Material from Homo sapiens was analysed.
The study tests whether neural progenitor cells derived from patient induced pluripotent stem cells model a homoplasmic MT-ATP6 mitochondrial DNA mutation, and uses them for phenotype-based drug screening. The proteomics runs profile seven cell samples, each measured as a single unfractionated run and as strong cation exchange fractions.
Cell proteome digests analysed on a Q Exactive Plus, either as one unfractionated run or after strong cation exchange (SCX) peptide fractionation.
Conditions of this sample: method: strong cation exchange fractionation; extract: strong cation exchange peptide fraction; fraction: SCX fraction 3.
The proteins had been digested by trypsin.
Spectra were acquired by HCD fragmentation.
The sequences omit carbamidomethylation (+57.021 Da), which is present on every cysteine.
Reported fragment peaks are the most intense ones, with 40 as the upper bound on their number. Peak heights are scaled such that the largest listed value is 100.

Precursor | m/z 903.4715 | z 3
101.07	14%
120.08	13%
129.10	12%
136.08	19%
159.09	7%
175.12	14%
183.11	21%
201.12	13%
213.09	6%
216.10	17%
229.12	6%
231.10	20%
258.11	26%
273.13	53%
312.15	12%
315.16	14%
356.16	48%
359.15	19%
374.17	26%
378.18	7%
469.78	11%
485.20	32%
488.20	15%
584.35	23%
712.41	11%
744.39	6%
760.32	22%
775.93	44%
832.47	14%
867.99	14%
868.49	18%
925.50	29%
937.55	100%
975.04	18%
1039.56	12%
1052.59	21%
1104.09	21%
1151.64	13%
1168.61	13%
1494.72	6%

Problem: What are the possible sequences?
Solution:
- [+42.0106]-MVTEQEVDAIGQTLVDPKQPLQAR | 99%

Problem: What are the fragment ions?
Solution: 101.07 [Q immonium] | 175.12 [y1] | 183.11 [int VT-H2O] | 201.12 [int VT] | 213.09 [int DP] | 229.12 [int EV] | 231.10 [int TE] | 258.11 [int EQ] | 273.13 [b2] | 312.15 [int VDP] | 356.16 [b3-H2O] | 359.15 [int TEQ] | 374.17 [b3] | 485.20 [b4-H2O] | 488.20 [int TEQE] | 584.35 [y5] | 712.41 [y6] | 760.32 [b6] | 775.93 [y14^2] | 832.47 [y15^2] | 867.99 [y16^2] | 868.49 [y16^2 M+1] | 925.50 [y17^2] | 937.55 [y8] | 975.04 [y18^2] | 1039.56 [y19^2] | 1052.59 [y9] | 1151.64 [y10]